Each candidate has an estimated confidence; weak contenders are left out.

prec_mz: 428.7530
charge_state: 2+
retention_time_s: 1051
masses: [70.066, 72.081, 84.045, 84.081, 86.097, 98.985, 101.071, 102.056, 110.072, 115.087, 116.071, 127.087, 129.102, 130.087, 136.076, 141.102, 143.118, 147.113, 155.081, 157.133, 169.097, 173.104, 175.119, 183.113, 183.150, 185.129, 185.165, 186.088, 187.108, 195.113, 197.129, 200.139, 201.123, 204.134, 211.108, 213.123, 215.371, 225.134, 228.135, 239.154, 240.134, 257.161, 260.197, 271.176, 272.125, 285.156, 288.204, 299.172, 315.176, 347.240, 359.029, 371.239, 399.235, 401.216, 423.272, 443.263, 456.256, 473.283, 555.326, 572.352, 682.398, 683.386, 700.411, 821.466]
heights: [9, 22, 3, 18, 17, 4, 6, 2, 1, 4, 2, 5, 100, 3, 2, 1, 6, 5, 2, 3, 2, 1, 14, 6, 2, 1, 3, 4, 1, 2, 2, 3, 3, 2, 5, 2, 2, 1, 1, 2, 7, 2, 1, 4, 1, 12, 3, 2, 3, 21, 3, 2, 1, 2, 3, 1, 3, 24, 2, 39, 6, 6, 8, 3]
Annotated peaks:
175.12	y1
288.20	y2
473.28	y4
572.35	y5
700.41	y6
285.16	b2
271.18	y2-NH3
399.24	y3-NH3
456.26	y4-NH3
555.33	y5-NH3
683.39	y6-NH3
129.10	a1
257.16	a2
186.09	int. GQ
200.14	int. QV-CO
228.14	int. QV
299.17	int. GQL
72.08	imm(V)
84.05	imm(Q-NH3)
86.10	imm(L/I)
101.07	imm(Q)
Putative peptide: (cam)-VQVGQLR, probability 90%
PTMs: carbamidomethylation on the N-terminus
Molecular formula: C36H65N13O11
Monoisotopic mass: 855.4927 Da
Error: -1.4 ppm
Bond coverage: 5 of 6
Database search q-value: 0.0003
Observed mass: 855.491 Da
Residues whose order the peaks leave open: G4-Q5

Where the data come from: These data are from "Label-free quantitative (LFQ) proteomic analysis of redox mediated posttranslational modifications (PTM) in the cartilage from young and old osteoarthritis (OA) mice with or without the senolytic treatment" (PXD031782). Biological source: Mus musculus. Sample conditions: strain: C57BL/6; material: knee joint cartilage; health: osteoarthritis (anterior cruciate ligament transection). The digesting enzyme was trypsin. Instrument of acquisition: Q Exactive HF.